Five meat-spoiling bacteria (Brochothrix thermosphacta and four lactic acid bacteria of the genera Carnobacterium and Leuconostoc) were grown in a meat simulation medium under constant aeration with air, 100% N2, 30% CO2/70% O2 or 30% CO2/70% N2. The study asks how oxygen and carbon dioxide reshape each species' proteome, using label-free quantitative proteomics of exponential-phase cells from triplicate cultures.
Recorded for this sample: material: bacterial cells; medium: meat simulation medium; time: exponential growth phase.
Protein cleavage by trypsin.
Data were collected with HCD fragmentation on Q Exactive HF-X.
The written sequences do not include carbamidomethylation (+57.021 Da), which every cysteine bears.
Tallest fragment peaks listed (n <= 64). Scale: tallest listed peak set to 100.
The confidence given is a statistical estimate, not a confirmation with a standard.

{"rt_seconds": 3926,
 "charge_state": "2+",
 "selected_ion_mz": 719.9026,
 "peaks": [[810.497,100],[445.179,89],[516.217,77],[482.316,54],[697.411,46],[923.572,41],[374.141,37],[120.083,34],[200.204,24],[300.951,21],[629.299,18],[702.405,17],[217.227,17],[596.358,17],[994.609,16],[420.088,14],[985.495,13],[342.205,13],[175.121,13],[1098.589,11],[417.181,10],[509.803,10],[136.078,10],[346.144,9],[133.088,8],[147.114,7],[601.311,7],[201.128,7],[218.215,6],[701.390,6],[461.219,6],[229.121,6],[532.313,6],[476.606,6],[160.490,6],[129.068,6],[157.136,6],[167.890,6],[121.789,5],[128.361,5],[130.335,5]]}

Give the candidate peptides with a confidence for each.
(pyro)-QDFAAILTNPPIR 99%

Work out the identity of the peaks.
{"y(7)+": 810.497, "b(4)+": 445.179, "b(5)+": 516.217, "y(4)+": 482.316, "y(6)+": 697.411, "y(8)+": 923.572, "b(3)+": 374.141, "immonium F": 120.083, "b(6)+": 629.299, "y(5)+": 596.358, "y(9)+": 994.609, "y(1)+": 175.121, "a(4)+": 417.181, "a(3)+": 346.144, "a(6)+": 601.311}